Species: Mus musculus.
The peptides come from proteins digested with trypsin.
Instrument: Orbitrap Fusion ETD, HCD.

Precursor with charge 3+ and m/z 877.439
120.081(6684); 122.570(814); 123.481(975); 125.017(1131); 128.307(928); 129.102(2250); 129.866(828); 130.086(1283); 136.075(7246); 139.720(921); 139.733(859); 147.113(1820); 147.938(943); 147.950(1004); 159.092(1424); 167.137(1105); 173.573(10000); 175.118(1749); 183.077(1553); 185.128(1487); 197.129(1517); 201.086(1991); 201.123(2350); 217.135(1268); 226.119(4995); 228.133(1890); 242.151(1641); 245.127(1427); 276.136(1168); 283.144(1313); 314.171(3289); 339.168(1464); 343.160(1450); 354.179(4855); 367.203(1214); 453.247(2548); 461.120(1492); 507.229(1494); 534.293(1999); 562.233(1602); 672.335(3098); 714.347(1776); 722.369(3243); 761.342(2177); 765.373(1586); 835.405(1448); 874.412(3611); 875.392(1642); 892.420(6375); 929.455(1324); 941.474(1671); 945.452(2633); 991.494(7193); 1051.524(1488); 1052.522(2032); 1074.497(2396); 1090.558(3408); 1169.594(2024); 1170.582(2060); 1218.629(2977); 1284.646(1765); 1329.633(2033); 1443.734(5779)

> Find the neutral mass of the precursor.
That works out to 2629.295 Da: (m/z − 1.00728) × 3.

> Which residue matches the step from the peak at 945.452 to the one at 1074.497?
Between the peaks lies a gap of 129.045, matching glutamate (E), for which the residue mass is 129.043.

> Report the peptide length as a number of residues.
Its length is 23 residues.

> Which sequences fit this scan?
EALAQC[Methylthio]VLAEIPQQVVGYFNTYK
Posterior probability: 0.99
Close rivals: n/a

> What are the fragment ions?
120.08 F immonium, 129.10 y1-H2O, 130.09 y1-NH3, 136.08 Y immonium, 147.11 y1, 183.08 b2-H2O, 185.13 int AL, 201.09 b2, 226.12 int PQ, 228.13 int QV, 314.17 b3, 354.18 int PQQ, 367.20 b4-H2O, 453.25 int PQQV, 672.34 y5, 722.37 y12++, 761.34 b7, 835.41 y6, 874.41 b8, 875.39 y7-NH3, 892.42 y7, 945.45 b9, 991.49 y8, 1074.50 b10, 1090.56 y9, 1218.63 y10, 1284.65 b12, 1329.63 y11-NH3, 1443.73 y12